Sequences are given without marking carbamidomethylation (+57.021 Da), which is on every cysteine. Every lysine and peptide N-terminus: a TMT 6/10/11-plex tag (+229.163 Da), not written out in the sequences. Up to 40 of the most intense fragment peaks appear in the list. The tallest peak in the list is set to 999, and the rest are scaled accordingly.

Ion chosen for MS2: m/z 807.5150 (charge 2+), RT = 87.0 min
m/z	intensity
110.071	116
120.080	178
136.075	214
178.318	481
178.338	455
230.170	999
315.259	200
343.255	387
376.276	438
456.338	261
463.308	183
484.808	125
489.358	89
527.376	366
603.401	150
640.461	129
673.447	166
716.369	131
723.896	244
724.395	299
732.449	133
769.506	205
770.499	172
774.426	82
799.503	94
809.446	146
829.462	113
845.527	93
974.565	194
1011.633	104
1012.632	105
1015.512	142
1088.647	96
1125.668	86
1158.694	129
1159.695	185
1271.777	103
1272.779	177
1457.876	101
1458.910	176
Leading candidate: ILAIELENLK
Estimated confidence: 0.99
Precursor mass error: -0.9 ppm
Explained intensity: 53%
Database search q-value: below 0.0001
Species: Homo sapiens
Peak identities: 230.170 -> tag ion, 376.276 -> y1, 343.255 -> b1, 527.376 -> b3, 456.338 -> b2, 769.506 -> b5, 315.259 -> a1, 974.565 -> y6, 1159.695 -> y8 isotope, 603.401 -> y3, 732.449 -> y4, 640.461 -> b4, 1158.694 -> y8, 1012.632 -> b7 isotope, 1011.633 -> b7, 1271.777 -> y9, 845.527 -> y5, 489.358 -> y2, 1125.668 -> b8

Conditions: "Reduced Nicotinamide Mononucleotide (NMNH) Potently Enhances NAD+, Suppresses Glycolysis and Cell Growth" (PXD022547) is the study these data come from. organism=Homo sapiens. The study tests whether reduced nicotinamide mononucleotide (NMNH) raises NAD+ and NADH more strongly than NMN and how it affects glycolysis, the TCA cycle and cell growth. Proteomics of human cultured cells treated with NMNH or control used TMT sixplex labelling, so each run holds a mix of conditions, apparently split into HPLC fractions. Experimental condition: material: cultured cells. Digestion protease: trypsin. The instrument was Orbitrap Fusion Lumos, and the fragmentation method was HCD.